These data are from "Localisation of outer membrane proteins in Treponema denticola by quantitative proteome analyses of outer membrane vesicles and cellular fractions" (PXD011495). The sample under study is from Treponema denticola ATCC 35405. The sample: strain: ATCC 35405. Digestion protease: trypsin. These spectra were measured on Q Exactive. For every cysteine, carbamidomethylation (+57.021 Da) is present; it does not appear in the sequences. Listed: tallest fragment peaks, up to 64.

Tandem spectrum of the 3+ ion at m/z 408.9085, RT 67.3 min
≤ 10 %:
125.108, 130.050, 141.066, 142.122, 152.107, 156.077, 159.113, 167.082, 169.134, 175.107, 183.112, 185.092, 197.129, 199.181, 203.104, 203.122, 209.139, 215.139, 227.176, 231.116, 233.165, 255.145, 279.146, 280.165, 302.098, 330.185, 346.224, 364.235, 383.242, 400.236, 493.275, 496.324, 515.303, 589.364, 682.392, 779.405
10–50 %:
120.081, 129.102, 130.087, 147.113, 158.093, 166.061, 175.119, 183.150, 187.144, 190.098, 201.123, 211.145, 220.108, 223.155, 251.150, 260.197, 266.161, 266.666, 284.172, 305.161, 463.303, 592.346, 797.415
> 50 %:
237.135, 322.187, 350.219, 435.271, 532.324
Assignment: VHILETPLFR
How sure: 99%
Next best: none found
Calculated mass: 1223.7026 Da
Share of listed intensity explained: 62%
Protein match: DNA topoisomerase (ATP-hydrolyzing) (TDE_2245, Q73KH3)
Taxon: Treponema denticola
Order taken from the database: V1-H2
Peak annotations: y1 = 175.119, y2 = 322.187, y3 = 435.271, y4 = 532.324, y4^2 = 266.666, b2 = 237.135, b3 = 350.219, b4 = 463.303, b5 = 592.346, y1-17 = 158.093, y2-17 = 305.161, y4-17 = 515.303, a2 = 209.139, int(PL-28) = 183.150, int(IL-28) = 199.181, int(PL) = 211.145, int(HI-28) = 223.155, int(IL) = 227.176, int(HI) = 251.150, int(HIL) = 364.235, int(HILE) = 493.275, imm F = 120.081